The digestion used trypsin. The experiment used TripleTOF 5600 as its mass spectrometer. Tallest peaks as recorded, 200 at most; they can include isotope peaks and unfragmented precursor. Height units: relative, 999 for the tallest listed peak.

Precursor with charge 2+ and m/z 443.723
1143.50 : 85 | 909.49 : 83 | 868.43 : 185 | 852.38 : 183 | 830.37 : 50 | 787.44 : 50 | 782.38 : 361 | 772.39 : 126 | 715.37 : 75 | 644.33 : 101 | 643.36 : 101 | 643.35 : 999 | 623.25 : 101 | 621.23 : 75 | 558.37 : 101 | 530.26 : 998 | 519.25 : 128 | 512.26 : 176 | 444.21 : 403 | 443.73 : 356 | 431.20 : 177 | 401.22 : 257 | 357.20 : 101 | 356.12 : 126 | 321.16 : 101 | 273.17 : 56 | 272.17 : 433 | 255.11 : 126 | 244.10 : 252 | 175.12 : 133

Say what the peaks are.
272.17 = y2 +PR; 401.22 = y3 +E; 530.26 = y4 +E; 643.35 = y5 +L; 772.39 = y6 +E; 244.10 = b2 +NE

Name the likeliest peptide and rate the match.
NELEEPR
Certainty: high, 99%

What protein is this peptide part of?
Guanine nucleotide exchange factor SPIKE 1 (SPK1, Q8SAB7), residues 1716 to 1722 (not unique: other genes encoding it, 2).

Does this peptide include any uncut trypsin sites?
No, none.

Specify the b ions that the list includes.
b2.

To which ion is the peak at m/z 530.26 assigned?
m/z 530.26 is y4: the last 4 residues (EEPR), charge 1+.